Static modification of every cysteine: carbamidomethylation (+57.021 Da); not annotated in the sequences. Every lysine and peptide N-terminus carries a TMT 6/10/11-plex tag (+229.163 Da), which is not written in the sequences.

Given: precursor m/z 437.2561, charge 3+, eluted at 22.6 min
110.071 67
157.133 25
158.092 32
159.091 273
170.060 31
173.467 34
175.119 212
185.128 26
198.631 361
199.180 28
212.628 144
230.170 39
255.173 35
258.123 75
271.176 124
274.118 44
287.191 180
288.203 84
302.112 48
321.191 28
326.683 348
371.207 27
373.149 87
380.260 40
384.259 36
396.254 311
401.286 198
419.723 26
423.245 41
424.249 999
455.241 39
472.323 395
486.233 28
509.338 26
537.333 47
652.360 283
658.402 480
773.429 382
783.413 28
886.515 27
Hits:
- GHIDWAIIR: 99%
Mods: only the fixed ones | Precursor mass error: -3.1 ppm | Explained intensity: 90% | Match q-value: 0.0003 | Precursor neutral mass: 1308.746 Da | Order not shown by the fragments: none
Explained peaks:
110.071,imm(H)
157.133,internal AI-28
158.092,y1-17
159.091,imm(W)
175.119,y1
185.128,internal AI
212.628,b2^2
230.170,whole tag
258.123,internal WA
271.176,y2-17
274.118,internal DW-28
287.191,b1
288.203,y2
302.112,internal DW
321.191,y5-17^2
326.683,b4^2
371.207,internal WAI
373.149,internal DWA
384.259,y3-17
396.254,a2
401.286,y3
419.723,b5^2
424.249,b2
455.241,b6^2
472.323,y4
486.233,internal IDWA
509.338,a3
537.333,b3
652.360,b4
658.402,y5
773.429,y6
886.515,y7

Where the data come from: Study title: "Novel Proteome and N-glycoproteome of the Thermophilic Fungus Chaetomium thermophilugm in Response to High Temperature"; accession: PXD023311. The sample originates from Thermochaetoides thermophila. Recorded for this sample: strain: CGMCC 3.17990; material: mycelium; medium: CCM medium; time: 3 days growth; temperature: 30, 50 and 55 °C mixed in one TMT set; fraction: 17. Digest: trypsin. Acquisition details: instrument Q Exactive Plus, fragmentation HCD.